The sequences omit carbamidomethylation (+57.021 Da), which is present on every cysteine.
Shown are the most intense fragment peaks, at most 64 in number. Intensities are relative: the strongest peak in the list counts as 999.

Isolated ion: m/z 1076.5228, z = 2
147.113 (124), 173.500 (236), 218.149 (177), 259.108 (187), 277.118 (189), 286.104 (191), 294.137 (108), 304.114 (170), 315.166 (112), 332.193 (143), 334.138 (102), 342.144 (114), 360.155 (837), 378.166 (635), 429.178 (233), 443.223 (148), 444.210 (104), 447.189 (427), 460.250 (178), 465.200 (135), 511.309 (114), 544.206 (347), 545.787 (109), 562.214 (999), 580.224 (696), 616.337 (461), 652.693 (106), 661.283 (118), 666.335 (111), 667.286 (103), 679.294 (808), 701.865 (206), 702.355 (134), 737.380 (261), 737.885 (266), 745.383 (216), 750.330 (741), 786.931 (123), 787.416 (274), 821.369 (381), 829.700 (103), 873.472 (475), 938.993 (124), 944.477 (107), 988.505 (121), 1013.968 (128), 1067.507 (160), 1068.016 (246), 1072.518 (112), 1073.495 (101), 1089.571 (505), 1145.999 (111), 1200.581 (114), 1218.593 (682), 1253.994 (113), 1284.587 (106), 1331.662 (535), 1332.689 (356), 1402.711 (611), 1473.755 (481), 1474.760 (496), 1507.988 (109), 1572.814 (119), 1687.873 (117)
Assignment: [+27.9949]-FTTSDVAAIETDKEGVQNAK (prob. 0.90)
Molecular formula: C91H146N24O36 | Share of listed intensity explained: 76% | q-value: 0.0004
Identified fragments:
147.113	y1
218.149	y2
259.108	b2-H2O
277.118	b2
286.104	internal-TSD-H2O
304.114	internal-TSD
315.166	y3-NH3
332.193	y3
360.155	b3-H2O
378.166	b3
443.223	y4-NH3
447.189	b4-H2O
460.250	y4
465.200	b4
562.214	b5-H2O
580.224	b5
616.337	y6
661.283	b6-H2O
666.335	y12++
679.294	b6
701.865	y13++
737.380	y14++
737.885	y14++ iso1
745.383	y7
750.330	b7
821.369	b8
873.472	y8
988.505	y9
1067.507	parent-H2O++
1068.016	parent-NH3++
1072.518	y10-NH3
1200.581	y11-H2O
1218.593	y11
1331.662	y12
1402.711	y13
1473.755	y14
1474.760	y14 iso1
1572.814	y15
1687.873	y16

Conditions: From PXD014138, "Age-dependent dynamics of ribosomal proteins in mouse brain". Species: Mus musculus. The peptides result from digestion with trypsin. Acquired on Orbitrap Fusion.